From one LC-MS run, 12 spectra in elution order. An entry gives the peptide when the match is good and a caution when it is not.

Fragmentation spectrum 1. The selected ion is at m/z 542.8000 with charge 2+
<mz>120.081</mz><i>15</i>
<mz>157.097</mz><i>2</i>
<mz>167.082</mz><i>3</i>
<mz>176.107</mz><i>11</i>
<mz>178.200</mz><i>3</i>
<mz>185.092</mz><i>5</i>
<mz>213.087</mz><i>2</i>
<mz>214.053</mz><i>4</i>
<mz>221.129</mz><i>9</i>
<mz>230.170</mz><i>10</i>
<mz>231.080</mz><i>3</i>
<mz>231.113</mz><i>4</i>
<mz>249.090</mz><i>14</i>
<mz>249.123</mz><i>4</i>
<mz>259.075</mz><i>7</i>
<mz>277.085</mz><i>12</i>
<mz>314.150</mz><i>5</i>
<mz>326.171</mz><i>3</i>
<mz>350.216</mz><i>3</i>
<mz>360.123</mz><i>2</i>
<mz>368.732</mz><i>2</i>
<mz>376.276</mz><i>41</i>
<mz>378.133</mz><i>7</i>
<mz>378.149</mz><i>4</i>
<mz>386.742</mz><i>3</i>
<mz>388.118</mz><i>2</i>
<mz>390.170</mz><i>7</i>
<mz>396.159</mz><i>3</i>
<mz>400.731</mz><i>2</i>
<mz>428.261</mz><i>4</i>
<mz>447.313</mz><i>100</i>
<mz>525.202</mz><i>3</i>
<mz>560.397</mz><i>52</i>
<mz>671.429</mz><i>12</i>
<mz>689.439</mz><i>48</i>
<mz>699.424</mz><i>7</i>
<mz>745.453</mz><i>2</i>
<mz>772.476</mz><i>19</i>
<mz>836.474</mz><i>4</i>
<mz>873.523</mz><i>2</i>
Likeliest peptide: FTM[Oxidation]ELAK[TMT6plex] - 0.99
Molecular formula: C46[13C]4H82N9[15N]O14S
Mass error: +1.6 ppm
Protein: Glutamate dehydrogenase 1, mitochondrial (Glud1, P26443)
Position in protein: 205-211
Fragment matches: {"120.08": "immonium F", "221.13": "a2", "230.17": "whole tag", "231.08": "internal TM[Oxidation]-18", "231.11": "b2-18", "249.09": "internal TM[Oxidation]", "249.12": "b2", "259.08": "internal M[Oxidation]E-18", "277.09": "internal M[Oxidation]E", "360.12": "internal TM[Oxidation]E-18", "376.28": "y1", "378.13": "internal TM[Oxidation]E", "378.15": "b3-18", "390.17": "internal M[Oxidation]EL", "396.16": "b3", "447.31": "y2", "525.20": "b4", "560.40": "y3", "671.43": "y4-18", "689.44": "y4", "772.48": "y5-64", "836.47": "y5", "873.52": "y6-64"}

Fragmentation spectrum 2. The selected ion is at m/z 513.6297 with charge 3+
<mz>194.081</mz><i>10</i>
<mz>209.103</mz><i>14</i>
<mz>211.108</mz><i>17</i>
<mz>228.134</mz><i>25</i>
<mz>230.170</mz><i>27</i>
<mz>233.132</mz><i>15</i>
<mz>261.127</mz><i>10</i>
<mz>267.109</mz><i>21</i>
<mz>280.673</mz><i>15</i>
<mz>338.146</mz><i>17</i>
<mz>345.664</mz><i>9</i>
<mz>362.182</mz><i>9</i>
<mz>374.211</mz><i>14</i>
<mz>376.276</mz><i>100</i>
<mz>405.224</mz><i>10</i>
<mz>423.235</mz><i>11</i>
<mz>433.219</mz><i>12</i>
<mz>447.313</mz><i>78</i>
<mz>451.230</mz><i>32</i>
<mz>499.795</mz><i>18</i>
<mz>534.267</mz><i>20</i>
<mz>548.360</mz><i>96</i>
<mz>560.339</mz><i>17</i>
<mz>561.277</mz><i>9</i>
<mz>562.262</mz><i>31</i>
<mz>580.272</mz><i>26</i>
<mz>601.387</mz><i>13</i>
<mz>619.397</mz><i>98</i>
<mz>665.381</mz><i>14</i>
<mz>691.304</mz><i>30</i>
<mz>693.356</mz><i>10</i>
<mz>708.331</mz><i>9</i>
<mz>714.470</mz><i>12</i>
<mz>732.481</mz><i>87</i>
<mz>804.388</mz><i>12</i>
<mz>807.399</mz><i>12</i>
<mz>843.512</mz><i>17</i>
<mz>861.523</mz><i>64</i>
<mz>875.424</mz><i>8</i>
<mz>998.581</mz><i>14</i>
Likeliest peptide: VQELAHELATAK[TMT6plex] - 0.99
Molecular formula: C65[13C]4H116N17[15N]O21
Mass error: +0.4 ppm
Protein: Peroxisomal membrane protein PEX14 (Pex14, Q9R0A0)
Position in protein: 184-195
Fragment matches: {"209.10": "internal AH", "211.11": "b2-17", "228.13": "b2", "230.17": "whole tag", "267.11": "internal HE", "338.15": "internal AHE", "376.28": "y1", "447.31": "y2", "451.23": "internal ELAH", "499.80": "y7^2", "548.36": "y3", "601.39": "y4-18", "619.40": "y4", "714.47": "y5-18", "732.48": "y5", "807.40": "b7", "843.51": "y6-18", "861.52": "y6", "998.58": "y7"}

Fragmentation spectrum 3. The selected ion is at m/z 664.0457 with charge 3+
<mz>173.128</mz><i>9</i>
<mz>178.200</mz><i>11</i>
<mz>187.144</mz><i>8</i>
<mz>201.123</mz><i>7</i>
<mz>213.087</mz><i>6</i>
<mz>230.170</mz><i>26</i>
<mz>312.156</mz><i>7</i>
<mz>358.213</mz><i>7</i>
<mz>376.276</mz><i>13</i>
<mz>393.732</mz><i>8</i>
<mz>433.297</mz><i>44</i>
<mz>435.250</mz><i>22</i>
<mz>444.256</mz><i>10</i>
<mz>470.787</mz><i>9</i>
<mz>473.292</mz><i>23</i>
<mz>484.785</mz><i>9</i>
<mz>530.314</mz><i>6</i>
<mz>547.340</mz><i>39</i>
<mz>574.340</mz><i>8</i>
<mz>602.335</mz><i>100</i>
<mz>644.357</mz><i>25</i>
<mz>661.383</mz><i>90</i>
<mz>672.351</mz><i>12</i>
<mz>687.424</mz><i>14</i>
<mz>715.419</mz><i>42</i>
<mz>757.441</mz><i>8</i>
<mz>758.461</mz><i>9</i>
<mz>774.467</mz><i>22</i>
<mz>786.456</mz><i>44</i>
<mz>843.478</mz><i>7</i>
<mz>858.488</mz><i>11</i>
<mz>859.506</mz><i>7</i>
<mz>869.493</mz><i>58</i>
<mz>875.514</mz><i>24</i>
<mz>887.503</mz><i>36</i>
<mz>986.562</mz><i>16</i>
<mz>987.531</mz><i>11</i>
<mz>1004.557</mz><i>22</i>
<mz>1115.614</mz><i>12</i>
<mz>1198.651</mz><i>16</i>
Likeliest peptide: K[TMT6plex]DEIATVETINNGK[TMT6plex] - 0.80 or [TMT6plex]-KDEIATVETINNGK[TMT6plex] - 0.15
The fragments leave the site open.
Protein: 4-trimethylaminobutyraldehyde dehydrogenase (Aldh9a1, Q9JLJ2)
Position in protein: 88-101
Fragment matches, taking the likeliest candidate: {"173.13": "internal TV-28", "201.12": "internal TV", "230.17": "whole tag", "358.21": "b4^2", "376.28": "y1", "393.73": "b5^2", "433.30": "y2", "435.25": "b6-18^2", "444.26": "b6^2", "473.29": "b2", "484.79": "b7-18^2", "530.31": "y3-17", "547.34": "y3", "574.34": "a3", "602.34": "b3", "644.36": "y4-17", "661.38": "y4", "687.42": "a4", "715.42": "b4", "757.44": "y5-17", "758.46": "a5", "774.47": "y5", "786.46": "b5", "858.49": "y6-17", "859.51": "a6", "869.49": "b6-18", "875.51": "y6", "887.50": "b6", "987.53": "y7-17", "1004.56": "y7", "1115.61": "b8", "1198.65": "b9-18"}

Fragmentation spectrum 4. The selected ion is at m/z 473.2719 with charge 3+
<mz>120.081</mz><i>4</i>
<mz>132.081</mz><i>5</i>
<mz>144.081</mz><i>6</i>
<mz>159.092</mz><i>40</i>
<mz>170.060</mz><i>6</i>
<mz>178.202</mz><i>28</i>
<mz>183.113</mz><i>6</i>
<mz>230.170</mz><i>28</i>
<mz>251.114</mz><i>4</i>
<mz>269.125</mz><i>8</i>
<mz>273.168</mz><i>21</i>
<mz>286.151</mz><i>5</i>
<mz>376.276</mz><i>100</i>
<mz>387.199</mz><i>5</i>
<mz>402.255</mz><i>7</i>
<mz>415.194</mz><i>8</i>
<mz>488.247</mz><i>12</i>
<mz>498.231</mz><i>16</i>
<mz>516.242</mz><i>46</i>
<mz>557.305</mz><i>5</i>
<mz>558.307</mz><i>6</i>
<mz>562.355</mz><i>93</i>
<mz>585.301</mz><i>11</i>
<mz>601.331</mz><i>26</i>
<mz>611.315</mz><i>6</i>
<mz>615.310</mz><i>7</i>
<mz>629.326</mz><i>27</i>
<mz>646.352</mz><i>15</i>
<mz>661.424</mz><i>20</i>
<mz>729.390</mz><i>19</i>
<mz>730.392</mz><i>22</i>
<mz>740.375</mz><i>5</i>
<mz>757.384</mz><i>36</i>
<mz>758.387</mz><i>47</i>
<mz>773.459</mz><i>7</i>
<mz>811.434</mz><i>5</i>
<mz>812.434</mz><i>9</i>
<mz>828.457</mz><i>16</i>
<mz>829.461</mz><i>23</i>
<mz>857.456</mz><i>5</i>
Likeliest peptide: ERETLQVWK[TMT6plex] - 0.99
Molecular formula: C61[13C]4H105N16[15N]O18
Mass error: +0.8 ppm
Protein: N-acylglucosamine 2-epimerase (Renbp, P82343)
Position in protein: 4-12
Fragment matches: {"159.09": "immonium W", "230.17": "whole tag", "269.13": "b2-17", "273.17": "y2-17^2", "286.15": "b2", "376.28": "y1", "387.20": "a3", "415.19": "b3", "488.25": "a4", "498.23": "b4-18", "516.24": "b4", "562.36": "y2", "601.33": "a5", "611.32": "b5-18", "629.33": "b5", "661.42": "y3", "729.39": "a6", "757.38": "b6"}

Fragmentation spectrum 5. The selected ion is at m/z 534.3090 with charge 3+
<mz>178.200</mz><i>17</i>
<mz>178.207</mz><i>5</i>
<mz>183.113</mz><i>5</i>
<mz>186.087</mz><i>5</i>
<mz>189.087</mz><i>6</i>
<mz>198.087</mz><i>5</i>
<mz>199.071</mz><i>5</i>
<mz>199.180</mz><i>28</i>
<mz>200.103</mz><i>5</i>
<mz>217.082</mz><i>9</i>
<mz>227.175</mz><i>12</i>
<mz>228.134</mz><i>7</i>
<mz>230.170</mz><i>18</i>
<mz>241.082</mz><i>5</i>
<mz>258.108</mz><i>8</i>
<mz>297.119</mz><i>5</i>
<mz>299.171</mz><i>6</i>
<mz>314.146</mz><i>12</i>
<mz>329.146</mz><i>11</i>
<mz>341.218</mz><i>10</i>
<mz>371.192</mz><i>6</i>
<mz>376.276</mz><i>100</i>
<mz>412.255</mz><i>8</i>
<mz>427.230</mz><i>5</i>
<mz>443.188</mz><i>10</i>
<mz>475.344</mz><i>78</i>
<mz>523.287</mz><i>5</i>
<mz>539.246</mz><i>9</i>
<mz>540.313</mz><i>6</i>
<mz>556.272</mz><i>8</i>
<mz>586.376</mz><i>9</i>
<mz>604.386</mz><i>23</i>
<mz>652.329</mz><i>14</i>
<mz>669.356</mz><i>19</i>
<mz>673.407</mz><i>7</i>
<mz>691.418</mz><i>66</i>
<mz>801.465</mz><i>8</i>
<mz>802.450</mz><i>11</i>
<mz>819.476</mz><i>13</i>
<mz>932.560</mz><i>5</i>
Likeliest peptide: ILNAQELQSEVK[TMT6plex] - 0.99
Molecular formula: C67[13C]4H122N17[15N]O23
Mass error: +1.1 ppm
Protein: Tryptophan 2,3-dioxygenase (Tdo2, P48776)
Position in protein: 51-62
Fragment matches: {"186.09": "internal NA", "189.09": "internal SE-28", "199.07": "internal SE-18", "199.18": "a2", "200.10": "internal AQ", "217.08": "internal SE", "227.18": "b2", "228.13": "internal LN", "230.17": "whole tag", "258.11": "internal QE", "299.17": "internal LNA", "314.15": "internal NAQ", "329.15": "internal AQE", "341.22": "b3", "371.19": "internal QEL", "376.28": "y1", "412.26": "b4", "427.23": "internal LNAQ", "443.19": "internal NAQE", "475.34": "y2", "523.29": "b5-17", "540.31": "b5", "586.38": "y3-18", "604.39": "y3", "652.33": "b6-17", "669.36": "b6", "673.41": "y4-18", "691.42": "y4", "801.47": "y5-18", "802.45": "y5-17", "819.48": "y5", "932.56": "y6"}

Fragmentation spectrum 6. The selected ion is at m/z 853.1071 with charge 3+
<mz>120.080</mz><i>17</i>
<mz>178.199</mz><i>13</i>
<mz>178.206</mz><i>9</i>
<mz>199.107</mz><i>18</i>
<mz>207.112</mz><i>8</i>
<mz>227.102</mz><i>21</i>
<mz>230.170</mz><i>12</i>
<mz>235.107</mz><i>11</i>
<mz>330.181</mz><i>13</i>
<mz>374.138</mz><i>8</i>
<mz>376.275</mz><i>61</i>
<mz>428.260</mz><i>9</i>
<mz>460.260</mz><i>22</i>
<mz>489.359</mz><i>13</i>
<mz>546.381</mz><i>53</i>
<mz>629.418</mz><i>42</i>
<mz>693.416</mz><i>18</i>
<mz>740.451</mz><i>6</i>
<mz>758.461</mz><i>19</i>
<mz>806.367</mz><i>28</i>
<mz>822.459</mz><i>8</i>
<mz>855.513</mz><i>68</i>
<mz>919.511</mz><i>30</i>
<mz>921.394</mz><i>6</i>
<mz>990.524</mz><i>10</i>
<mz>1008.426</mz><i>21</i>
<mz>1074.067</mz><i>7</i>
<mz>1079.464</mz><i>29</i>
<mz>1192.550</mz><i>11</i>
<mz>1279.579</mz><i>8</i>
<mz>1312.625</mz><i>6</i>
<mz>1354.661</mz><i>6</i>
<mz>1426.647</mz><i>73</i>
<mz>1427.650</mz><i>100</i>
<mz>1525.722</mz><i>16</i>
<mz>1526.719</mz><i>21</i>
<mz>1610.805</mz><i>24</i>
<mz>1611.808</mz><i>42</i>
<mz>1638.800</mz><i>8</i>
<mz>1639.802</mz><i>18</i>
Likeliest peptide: FSIASDYRLEEDVLPEM[Oxidation]GIK[TMT6plex] - 0.90
Molecular formula: C111[13C]4H182N25[15N]O37S
Mass error: +0.4 ppm
Protein: Serine (or cysteine) peptidase inhibitor, clade A, member 3K (Serpina3k, A0A0R4J0I1)
Position in protein: 315-334
Fragment matches: {"120.08": "immonium F", "207.11": "a2", "230.17": "whole tag", "235.11": "b2", "330.18": "b3-18", "374.14": "internal PEM[Oxidation]", "376.28": "y1", "428.26": "y6-64^2", "460.26": "y6^2", "489.36": "y2", "546.38": "y3", "629.42": "y4-64", "693.42": "y4", "758.46": "y5-64", "822.46": "y5", "855.51": "y6-64", "919.51": "y6", "1426.65": "b12", "1427.65": "b12 M+1", "1525.72": "b13", "1526.72": "b13 M+1", "1610.81": "a14", "1611.81": "a14 M+1", "1638.80": "b14"}

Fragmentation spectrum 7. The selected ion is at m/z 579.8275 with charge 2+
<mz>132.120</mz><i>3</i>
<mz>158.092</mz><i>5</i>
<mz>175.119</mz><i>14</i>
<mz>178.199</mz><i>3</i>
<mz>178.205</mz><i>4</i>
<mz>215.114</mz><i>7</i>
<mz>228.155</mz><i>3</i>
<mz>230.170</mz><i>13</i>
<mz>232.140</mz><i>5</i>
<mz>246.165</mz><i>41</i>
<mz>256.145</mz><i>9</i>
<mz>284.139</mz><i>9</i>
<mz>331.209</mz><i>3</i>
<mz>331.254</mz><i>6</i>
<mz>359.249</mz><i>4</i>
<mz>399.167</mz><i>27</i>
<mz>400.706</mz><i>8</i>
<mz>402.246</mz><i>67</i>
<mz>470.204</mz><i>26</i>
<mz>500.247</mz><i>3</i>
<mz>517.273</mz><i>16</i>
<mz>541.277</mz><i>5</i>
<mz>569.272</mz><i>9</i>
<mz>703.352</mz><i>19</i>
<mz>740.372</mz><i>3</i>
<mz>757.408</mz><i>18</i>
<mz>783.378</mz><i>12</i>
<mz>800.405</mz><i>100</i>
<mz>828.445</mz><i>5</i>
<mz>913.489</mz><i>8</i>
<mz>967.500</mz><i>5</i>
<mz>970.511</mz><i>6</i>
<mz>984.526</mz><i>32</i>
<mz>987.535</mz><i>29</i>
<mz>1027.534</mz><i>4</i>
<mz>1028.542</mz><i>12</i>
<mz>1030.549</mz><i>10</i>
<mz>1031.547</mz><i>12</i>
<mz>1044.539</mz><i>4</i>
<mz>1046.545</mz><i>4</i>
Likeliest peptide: not identified

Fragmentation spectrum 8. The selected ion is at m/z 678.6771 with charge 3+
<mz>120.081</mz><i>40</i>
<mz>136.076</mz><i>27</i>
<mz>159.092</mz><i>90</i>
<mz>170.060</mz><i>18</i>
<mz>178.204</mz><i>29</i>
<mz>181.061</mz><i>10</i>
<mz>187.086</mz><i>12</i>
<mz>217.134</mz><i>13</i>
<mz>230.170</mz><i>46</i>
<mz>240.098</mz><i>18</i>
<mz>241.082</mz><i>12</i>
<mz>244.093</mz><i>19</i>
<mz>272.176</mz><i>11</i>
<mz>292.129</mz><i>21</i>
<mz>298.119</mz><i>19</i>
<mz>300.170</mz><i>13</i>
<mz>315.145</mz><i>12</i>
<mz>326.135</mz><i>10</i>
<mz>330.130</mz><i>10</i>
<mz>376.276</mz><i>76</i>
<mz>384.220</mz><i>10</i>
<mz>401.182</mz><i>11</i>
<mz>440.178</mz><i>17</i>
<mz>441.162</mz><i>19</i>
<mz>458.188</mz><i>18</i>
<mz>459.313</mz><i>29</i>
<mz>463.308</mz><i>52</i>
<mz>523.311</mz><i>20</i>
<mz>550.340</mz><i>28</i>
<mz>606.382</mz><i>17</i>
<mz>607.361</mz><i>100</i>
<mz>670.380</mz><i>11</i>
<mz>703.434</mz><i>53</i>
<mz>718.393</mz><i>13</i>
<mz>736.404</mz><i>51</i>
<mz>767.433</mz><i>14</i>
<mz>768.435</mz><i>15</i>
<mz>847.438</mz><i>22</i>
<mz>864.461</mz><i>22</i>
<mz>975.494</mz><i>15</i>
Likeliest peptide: QDVDVWLWQQEGSSK[TMT6plex] - 0.99
Molecular formula: C88[13C]4H137N22[15N]O29
Mass error: +1.8 ppm
Protein: 3-hydroxyanthranilate 3,4-dioxygenase (Haao, Q78JT3)
Position in protein: 224-238
Fragment matches: {"159.09": "immonium W", "230.17": "whole tag", "244.09": "b2", "272.18": "internal WL-28", "300.17": "internal WL", "315.15": "internal WQ", "326.14": "b3-17", "330.13": "internal DVD", "376.28": "y1", "401.18": "internal DVW", "440.18": "b4-18", "441.16": "b4-17", "458.19": "b4", "463.31": "y2", "550.34": "y3", "607.36": "y4", "718.39": "y5-18", "736.40": "y5", "847.44": "y6-17", "864.46": "y6", "975.49": "y7-17"}

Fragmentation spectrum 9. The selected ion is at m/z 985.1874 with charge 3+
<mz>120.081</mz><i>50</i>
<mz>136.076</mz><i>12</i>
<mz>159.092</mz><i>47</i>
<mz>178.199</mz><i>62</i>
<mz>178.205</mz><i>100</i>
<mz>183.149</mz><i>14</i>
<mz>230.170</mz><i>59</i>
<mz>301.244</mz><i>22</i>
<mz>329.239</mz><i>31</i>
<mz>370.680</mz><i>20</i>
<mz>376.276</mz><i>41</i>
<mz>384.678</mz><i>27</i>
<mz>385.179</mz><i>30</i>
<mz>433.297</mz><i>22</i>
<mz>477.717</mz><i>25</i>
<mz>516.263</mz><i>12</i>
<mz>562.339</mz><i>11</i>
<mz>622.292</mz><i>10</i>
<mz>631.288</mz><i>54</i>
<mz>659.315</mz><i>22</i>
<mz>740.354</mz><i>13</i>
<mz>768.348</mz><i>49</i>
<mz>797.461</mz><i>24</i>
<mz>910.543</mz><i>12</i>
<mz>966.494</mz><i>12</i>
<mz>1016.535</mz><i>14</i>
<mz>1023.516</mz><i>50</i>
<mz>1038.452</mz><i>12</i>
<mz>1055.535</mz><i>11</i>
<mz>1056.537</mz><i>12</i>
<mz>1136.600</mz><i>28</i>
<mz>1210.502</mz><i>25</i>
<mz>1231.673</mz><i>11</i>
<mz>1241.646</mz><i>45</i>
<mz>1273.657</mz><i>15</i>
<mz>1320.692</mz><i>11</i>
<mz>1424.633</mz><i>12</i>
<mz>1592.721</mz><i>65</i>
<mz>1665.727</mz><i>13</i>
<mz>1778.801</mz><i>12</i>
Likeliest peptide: [TMT6plex]-VPLEELSEDPIVEHLGSSTEEGK[TMT6plex] as its M+1 isotope - 0.99
Molecular formula: C123[13C]8H212N28[15N]2O46
Protein: tRNA (guanine-N(7)-)-methyltransferase (Mettl1, Q9Z120)
Position in protein: 214-236
Fragment matches: {"230.17": "whole tag", "301.24": "a1", "329.24": "b1", "376.28": "y1", "433.30": "y2", "562.34": "y3", "797.46": "b5", "910.54": "b6", "966.49": "y7", "1023.52": "y8", "1136.60": "y9", "1241.65": "b9", "1273.66": "y10", "1320.69": "b10-18"}

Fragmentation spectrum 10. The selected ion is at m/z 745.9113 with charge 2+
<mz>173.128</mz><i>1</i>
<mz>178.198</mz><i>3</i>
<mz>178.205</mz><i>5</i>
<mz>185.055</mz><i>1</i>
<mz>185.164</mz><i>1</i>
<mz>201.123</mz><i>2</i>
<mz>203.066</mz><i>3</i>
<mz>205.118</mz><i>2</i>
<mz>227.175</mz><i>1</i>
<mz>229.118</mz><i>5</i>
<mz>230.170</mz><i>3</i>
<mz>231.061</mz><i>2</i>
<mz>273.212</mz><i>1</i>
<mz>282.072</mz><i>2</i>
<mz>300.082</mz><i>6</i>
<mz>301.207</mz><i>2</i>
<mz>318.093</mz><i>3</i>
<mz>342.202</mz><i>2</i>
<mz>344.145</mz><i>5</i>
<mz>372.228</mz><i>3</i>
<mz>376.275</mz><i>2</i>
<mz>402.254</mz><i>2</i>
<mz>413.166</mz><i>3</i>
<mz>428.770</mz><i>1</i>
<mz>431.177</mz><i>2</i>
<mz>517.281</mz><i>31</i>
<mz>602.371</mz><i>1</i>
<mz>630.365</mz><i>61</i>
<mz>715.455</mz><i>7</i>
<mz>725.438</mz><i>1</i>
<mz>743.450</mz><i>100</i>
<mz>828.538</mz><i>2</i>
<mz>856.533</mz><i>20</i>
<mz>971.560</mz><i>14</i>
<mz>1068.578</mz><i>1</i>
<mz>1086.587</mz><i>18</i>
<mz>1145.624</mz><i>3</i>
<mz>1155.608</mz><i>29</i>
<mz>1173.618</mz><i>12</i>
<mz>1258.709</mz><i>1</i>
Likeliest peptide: [TMT6plex]-ATDLLLDDSLVS - 0.99
Molecular formula: C62[13C]4H112N13[15N]O24
Mass error: +0.1 ppm
Protein: Peroxiredoxin-5, mitochondrial (Prdx5, P99029)
Position in protein: 156-167
Specificity: one end was not made by the enzyme
Fragment matches: {"173.13": "internal SL-28", "185.06": "internal DS-18", "201.12": "internal SL", "203.07": "internal DS", "205.12": "y2", "227.18": "internal LL", "229.12": "internal DL", "230.17": "whole tag", "231.06": "internal DD", "273.21": "a1", "300.08": "internal DDS-18", "301.21": "b1", "318.09": "internal DDS", "342.20": "internal DLL", "344.15": "internal LDD", "402.25": "b2", "431.18": "internal LDDS", "517.28": "b3", "602.37": "a4", "630.37": "b4", "715.46": "a5", "725.44": "b5-18", "743.45": "b5", "828.54": "a6", "856.53": "b6", "971.56": "b7", "1068.58": "b8-18", "1086.59": "b8", "1145.62": "a9", "1155.61": "b9-18", "1173.62": "b9"}

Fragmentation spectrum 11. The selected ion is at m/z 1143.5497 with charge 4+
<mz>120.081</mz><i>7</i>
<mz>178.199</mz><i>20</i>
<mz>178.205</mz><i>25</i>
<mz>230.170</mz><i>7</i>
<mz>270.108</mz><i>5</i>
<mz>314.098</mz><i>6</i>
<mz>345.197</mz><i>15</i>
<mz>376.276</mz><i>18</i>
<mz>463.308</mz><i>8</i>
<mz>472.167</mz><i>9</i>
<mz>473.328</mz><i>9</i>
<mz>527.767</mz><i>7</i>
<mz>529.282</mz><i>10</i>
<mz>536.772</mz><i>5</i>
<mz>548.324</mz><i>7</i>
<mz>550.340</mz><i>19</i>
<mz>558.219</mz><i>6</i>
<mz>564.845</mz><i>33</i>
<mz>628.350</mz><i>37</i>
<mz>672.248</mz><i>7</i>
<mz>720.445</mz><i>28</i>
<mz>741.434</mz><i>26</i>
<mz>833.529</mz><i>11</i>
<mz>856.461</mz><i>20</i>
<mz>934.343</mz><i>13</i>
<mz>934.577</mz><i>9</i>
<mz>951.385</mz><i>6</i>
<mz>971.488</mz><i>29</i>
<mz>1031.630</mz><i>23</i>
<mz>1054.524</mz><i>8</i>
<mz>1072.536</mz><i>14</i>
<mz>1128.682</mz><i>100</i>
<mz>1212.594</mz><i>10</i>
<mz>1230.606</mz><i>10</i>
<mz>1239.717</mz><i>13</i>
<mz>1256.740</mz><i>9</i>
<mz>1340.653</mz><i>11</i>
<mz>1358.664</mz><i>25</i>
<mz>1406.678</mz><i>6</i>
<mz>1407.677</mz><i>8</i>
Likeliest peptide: [TMT6plex]-DPSVLDDTASQPGDSDEAFDFFEQQDEVQPPTLGLSSK[TMT6plex] as its M+1 isotope - 0.90
Molecular formula: C193[13C]8H303N45[15N]2O74
Protein: HCLS1-binding protein 3 (Hs1bp3, Q3TC93)
Position in protein: 149-186
Fragment matches: {"120.08": "immonium F", "230.17": "whole tag", "270.11": "internal PGD", "345.20": "b1", "376.28": "y1", "463.31": "y2", "472.17": "internal PGDSD", "529.28": "b3", "550.34": "y3", "564.85": "y9^2", "628.35": "b4", "720.45": "y5", "741.43": "b5", "833.53": "y6", "856.46": "b6", "934.58": "y7", "971.49": "b7", "1031.63": "y8", "1054.52": "b8-18", "1072.54": "b8", "1128.68": "y9", "1212.59": "b10-18", "1230.61": "b10", "1239.72": "y10-17", "1256.74": "y10", "1340.65": "b11-18", "1358.66": "b11"}

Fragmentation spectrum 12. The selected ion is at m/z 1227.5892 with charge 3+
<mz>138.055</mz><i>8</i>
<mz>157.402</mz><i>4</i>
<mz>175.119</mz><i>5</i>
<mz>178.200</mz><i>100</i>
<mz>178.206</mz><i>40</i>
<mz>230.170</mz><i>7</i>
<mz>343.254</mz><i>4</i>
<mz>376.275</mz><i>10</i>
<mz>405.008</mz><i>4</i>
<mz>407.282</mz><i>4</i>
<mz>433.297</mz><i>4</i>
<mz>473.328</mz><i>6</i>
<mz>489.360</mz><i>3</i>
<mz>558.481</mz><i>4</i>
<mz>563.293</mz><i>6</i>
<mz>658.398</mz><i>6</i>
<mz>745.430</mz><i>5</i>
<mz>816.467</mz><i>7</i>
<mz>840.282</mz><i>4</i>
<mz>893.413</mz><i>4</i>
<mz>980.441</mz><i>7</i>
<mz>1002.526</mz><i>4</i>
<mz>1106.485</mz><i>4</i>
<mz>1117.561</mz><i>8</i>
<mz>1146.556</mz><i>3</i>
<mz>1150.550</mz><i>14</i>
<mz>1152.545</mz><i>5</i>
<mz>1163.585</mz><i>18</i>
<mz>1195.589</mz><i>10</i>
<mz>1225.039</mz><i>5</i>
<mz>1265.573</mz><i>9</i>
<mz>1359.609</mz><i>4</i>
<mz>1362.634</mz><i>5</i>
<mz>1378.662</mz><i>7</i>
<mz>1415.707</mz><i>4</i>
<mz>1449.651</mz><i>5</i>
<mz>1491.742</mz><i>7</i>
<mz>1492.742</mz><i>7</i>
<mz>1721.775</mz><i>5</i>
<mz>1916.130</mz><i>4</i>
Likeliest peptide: [TMT6plex]-LVSESAGEDEDSASNGPAEILLDGLSSENPYGAR as its M+2 isotope - 0.85
Molecular formula: C151[13C]4H245N40[15N]O62
Protein: Tetratricopeptide repeat protein 4 (Ttc4, Q8R3H9)
Position in protein: 233-266
Fragment matches: {"175.12": "y1", "230.17": "whole tag", "343.25": "b1", "563.29": "y5", "658.40": "b4", "745.43": "b5", "816.47": "b6", "893.41": "y8", "980.44": "y9", "1002.53": "b8", "1117.56": "b9", "1150.55": "y11", "1265.57": "y12", "1378.66": "y13", "1491.74": "y14", "1492.74": "y14 M+1"}

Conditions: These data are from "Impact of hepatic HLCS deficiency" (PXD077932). Organism of origin: Mus musculus. The sample: run type: fraction series; material: liver; genotype: Hlcs floxed; time: 24 h fasted; tmt mix: eGFP-injected control and iCre-injected Hlcs liver knockout; fraction: 17. Enzymatic digestion was performed using trypsin. Mass spectrometer Orbitrap Fusion Lumos, fragmentation HCD.